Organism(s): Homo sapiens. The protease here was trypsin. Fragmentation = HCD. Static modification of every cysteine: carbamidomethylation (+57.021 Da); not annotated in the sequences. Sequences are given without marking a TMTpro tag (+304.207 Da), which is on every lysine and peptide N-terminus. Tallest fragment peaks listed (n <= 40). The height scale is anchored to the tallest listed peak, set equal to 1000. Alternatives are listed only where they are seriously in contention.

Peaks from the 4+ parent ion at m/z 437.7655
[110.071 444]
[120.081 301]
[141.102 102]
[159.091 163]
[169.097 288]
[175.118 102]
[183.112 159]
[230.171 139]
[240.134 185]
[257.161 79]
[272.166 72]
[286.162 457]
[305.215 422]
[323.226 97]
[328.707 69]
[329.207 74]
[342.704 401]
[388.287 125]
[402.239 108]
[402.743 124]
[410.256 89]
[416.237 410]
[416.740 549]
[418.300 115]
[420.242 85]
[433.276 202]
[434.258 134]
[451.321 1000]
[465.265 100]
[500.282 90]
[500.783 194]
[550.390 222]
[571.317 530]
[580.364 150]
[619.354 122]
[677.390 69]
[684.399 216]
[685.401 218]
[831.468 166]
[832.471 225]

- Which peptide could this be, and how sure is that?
  EHLFPAAQVK
P(correct): 0.99
Could also be: none found

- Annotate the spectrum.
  [(451.321, "y1 +K"), (550.390, "y2 +V"), (434.258, "b1 +E"), (571.317, "b2 +H"), (286.162, "b2(2+)"), (684.399, "b3 +L"), (342.704, "b3(2+)"), (831.468, "b4 +F"), (416.237, "b4(2+)"), (500.282, "b6(2+) +PA"), (141.102, "internal PA-CO"), (169.097, "internal PA"), (240.134, "internal PAA"), (110.071, "imm. H"), (120.081, "imm. F"), (305.215, "cleaved tag")]

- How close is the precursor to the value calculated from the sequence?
  The calculated m/z equals 437.7642; accordingly, the error equals +2.9 ppm.

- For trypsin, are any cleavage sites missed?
  None present.

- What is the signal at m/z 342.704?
  At m/z 342.704 the ion is b3(2+), which denotes the first 3 residues (EHL), charge 2+.

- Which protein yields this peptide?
  Short-chain specific acyl-CoA dehydrogenase, mitochondrial (ACADS, P16219), residues 63 to 72.